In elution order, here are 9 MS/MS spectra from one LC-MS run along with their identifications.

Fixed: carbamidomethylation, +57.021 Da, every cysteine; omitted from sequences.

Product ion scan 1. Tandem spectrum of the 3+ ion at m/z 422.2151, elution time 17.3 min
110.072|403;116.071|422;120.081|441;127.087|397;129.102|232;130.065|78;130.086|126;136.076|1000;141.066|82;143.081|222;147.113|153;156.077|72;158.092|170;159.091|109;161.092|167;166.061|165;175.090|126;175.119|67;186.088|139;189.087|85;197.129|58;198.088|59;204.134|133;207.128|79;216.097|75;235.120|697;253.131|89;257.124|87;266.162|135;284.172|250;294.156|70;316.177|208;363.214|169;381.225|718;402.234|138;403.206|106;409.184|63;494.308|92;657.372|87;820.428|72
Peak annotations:
m/z 110.07: immonium H
m/z 129.10: y1-H2O
m/z 130.09: y1-NH3
m/z 136.08: immonium Y
m/z 147.11: y1
m/z 161.09: a2
m/z 189.09: b2
m/z 257.12: internal NAA
m/z 266.16: y2-H2O
m/z 284.17: y2
m/z 363.21: y3-H2O
m/z 381.23: y3
m/z 494.31: y4
m/z 657.37: y5
m/z 820.43: y6
Suggested sequence: STNAAYYIPHK
Match confidence: high, 99%
Lower-ranked matches: -
Theoretical neutral mass: 1263.6248 Da | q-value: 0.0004 | Protein match: cytochrome-c oxidase (A1356_12570, A0A291II25)

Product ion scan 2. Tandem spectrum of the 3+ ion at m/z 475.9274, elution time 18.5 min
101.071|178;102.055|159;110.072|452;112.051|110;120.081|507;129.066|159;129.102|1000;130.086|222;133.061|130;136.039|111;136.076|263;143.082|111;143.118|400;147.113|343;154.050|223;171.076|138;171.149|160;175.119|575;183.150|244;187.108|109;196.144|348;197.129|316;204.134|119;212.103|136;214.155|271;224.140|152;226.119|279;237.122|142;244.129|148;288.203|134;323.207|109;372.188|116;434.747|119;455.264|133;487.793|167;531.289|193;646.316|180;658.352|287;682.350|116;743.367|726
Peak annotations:
m/z 101.07: a1
m/z 175.12: y1
m/z 214.16: a2
m/z 224.14: b2-H2O
m/z 323.21: b3-H2O
m/z 372.19: y6++
m/z 531.29: y4
m/z 646.32: y5
m/z 743.37: y6
Suggested sequence: QIVVDKPDQLDR
Match confidence: fairly high, 90%
Lower-ranked matches: -
Theoretical neutral mass: 1424.7623 Da | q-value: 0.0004 | Protein match: ATP-dependent zinc metalloprotease FtsH (ftsH, A0A177N3Q3)

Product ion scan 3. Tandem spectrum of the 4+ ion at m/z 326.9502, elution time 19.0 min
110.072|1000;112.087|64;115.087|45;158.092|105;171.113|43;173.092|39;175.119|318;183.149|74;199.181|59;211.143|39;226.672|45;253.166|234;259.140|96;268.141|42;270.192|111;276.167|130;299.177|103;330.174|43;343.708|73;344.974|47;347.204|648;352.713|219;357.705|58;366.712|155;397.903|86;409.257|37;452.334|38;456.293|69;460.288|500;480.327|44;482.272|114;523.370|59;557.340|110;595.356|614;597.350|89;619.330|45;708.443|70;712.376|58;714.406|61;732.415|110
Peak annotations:
m/z 110.07: immonium H
m/z 112.09: immonium R-NH3
m/z 158.09: y1-NH3
m/z 173.09: internal AT
m/z 175.12: y1
m/z 183.15: internal PI-CO
m/z 199.18: a2
m/z 211.14: internal PI
m/z 259.14: y2-NH3
m/z 270.19: internal IR
m/z 276.17: y2
m/z 299.18: y5++
m/z 330.17: y3-NH3
m/z 347.20: y3
m/z 397.90: y10+++
m/z 452.33: a4
m/z 460.29: y4
m/z 480.33: b4
m/z 482.27: internal RPID
m/z 597.35: y5
m/z 708.44: b6
m/z 712.38: y6
Suggested sequence: LIRPIDHLATR
Match confidence: fairly high, 95%
Lower-ranked matches: -
Theoretical neutral mass: 1303.7725 Da | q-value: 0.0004

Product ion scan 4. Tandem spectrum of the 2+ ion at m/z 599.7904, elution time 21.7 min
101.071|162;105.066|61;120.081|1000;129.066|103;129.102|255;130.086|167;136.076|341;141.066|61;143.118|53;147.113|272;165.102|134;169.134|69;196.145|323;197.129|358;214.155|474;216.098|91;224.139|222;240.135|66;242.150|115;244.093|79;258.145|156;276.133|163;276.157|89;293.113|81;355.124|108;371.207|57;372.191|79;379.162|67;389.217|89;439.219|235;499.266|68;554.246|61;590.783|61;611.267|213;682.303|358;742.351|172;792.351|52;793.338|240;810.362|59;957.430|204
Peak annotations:
m/z 101.07: a1
m/z 120.08: immonium F
m/z 129.07: internal AG
m/z 129.10: y1-H2O
m/z 130.09: y1-NH3
m/z 136.08: immonium Y
m/z 147.11: y1
m/z 214.16: a2
m/z 224.14: b2-H2O
m/z 242.15: b2
m/z 244.09: internal AGD
m/z 258.15: y2-H2O
m/z 276.13: internal FQ
m/z 276.16: y2
m/z 293.11: internal YE
m/z 371.21: b3-H2O
m/z 372.19: b3-NH3
m/z 389.22: b3
m/z 439.22: y3
m/z 499.27: b4-H2O
m/z 554.25: y4
m/z 590.78: precursor-H2O++
m/z 611.27: y5
m/z 682.30: y6
m/z 742.35: b7-H2O
m/z 792.35: y7-H2O
m/z 793.34: y7-NH3
m/z 810.36: y7
m/z 957.43: y8
Suggested sequence: QLFQAGDYEK
Match confidence: high, 99%
Lower-ranked matches: -
Theoretical neutral mass: 1197.5666 Da | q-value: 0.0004

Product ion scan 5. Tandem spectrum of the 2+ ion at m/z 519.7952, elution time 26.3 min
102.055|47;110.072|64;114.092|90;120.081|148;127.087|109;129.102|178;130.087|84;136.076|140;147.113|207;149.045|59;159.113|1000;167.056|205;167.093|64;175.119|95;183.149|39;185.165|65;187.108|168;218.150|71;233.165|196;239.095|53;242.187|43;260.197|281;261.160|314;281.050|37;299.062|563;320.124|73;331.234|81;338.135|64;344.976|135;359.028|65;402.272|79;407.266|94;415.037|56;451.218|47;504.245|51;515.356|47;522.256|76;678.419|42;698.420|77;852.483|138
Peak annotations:
m/z 129.10: y1-H2O
m/z 130.09: y1-NH3
m/z 136.08: immonium Y
m/z 147.11: y1
m/z 159.11: a2
m/z 187.11: b2
m/z 218.15: y2
m/z 320.12: internal SSY-H2O
m/z 331.23: y3
m/z 338.14: internal SSY
m/z 402.27: y4
m/z 451.22: internal SSYL
m/z 515.36: y5
m/z 678.42: y6
m/z 852.48: y8
Suggested sequence: SVSSYLALAK
Match confidence: high, 99%
Lower-ranked matches: -
Theoretical neutral mass: 1037.5757 Da | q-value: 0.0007

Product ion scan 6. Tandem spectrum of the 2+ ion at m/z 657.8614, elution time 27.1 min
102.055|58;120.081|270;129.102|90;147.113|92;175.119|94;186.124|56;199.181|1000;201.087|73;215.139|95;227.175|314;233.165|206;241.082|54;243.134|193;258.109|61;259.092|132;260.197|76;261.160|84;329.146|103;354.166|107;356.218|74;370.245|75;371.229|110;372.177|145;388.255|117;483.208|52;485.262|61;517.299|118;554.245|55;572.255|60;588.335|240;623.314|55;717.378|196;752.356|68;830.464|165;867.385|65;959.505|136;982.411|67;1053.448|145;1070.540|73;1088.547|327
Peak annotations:
m/z 102.06: immonium E
m/z 129.10: y1-H2O
m/z 147.11: y1
m/z 199.18: a2
m/z 201.09: internal EA
m/z 215.14: internal IE-CO
m/z 227.18: b2
m/z 241.08: internal EE-H2O
m/z 243.13: internal IE
m/z 258.11: internal EQ
m/z 259.09: internal EE
m/z 260.20: y2
m/z 329.15: internal AEQ
m/z 354.17: internal IEE-H2O
m/z 356.22: b3
m/z 370.25: y3-H2O
m/z 371.23: y3-NH3
m/z 372.18: internal IEE
m/z 388.26: y3
m/z 485.26: b4
m/z 517.30: y4
m/z 588.34: y5
m/z 717.38: y6
m/z 830.46: y7
m/z 959.51: y8
m/z 1070.54: y9-H2O
m/z 1088.55: y9
Suggested sequence: IIEELEAEQLK
Match confidence: high, 99%
Lower-ranked matches: -
Theoretical neutral mass: 1313.7078 Da | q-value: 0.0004

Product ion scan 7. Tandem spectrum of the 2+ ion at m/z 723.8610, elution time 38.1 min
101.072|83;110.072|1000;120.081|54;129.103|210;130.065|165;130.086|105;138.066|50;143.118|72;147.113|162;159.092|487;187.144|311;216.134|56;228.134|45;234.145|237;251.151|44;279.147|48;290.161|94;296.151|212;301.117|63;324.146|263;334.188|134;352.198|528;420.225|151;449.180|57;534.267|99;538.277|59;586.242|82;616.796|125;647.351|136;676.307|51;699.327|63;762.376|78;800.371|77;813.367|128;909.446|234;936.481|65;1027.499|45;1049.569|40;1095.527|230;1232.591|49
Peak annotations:
m/z 110.07: immonium H
m/z 120.08: immonium F
m/z 129.10: y1-H2O
m/z 130.09: y1-NH3
m/z 147.11: y1
m/z 159.09: immonium W
m/z 187.14: a2
m/z 216.13: y2-H2O
m/z 228.13: internal LN
m/z 234.15: y2
m/z 251.15: internal IH
m/z 296.15: internal HW-CO
m/z 324.15: internal HW
m/z 334.19: b3-H2O
m/z 352.20: b3
m/z 420.23: y3
m/z 449.18: internal WFD
m/z 534.27: y4
m/z 538.28: b4
m/z 586.24: internal HWFD
m/z 616.80: y9++
m/z 647.35: y5
m/z 762.38: y6
m/z 800.37: b6
m/z 909.45: y7
m/z 1027.50: b8
m/z 1095.53: y8
m/z 1232.59: y9
Suggested sequence: TIHWFDLNWSK
Match confidence: high, 99%
Lower-ranked matches: -
Theoretical neutral mass: 1445.7092 Da | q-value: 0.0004

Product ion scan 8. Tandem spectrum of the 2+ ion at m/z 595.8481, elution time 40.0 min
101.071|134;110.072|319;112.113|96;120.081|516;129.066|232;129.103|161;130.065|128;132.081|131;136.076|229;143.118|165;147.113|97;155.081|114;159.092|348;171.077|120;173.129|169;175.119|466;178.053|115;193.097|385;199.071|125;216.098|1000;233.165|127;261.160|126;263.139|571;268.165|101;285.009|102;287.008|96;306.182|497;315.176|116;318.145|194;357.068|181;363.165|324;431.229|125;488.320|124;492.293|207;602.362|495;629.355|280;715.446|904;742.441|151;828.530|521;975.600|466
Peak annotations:
m/z 120.08: immonium F
m/z 175.12: y1
m/z 199.07: b2-NH3
m/z 216.10: b2
m/z 233.17: internal FL-CO
m/z 261.16: internal FL
m/z 363.17: b3
m/z 488.32: y4
m/z 602.36: y5
m/z 715.45: y6
m/z 828.53: y7
m/z 975.60: y8
Suggested sequence: TNFLINSLLR
Match confidence: high, 99%
Lower-ranked matches: -
Theoretical neutral mass: 1189.6819 Da | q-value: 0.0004

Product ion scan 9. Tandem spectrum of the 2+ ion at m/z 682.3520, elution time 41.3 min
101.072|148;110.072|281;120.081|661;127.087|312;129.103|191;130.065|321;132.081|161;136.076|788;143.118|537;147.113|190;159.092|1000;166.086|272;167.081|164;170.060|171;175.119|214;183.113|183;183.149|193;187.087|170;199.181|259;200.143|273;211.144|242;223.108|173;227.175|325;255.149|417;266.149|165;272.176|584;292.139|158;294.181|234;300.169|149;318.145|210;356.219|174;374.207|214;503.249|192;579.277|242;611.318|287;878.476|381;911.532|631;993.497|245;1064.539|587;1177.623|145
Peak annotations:
m/z 120.08: immonium F
m/z 159.09: immonium W
m/z 175.12: y1
m/z 272.18: a2
m/z 300.17: b2
m/z 878.48: y8
m/z 993.50: y9
m/z 1064.54: y10
m/z 1177.62: y11
Suggested sequence: WLADGSIEFLGR
Match confidence: fairly high, 90%
Lower-ranked matches: -
Theoretical neutral mass: 1362.6932 Da | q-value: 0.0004

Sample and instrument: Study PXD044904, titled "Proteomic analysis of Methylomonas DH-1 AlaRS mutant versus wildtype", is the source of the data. The sample derives from Methylomonas sp. The sample: strain: DH-1; material: cells; medium: nitrate mineral salts medium with 20% methane. Proteins were digested with trypsin. Instrument: Q Exactive Plus (fragmentation by HCD).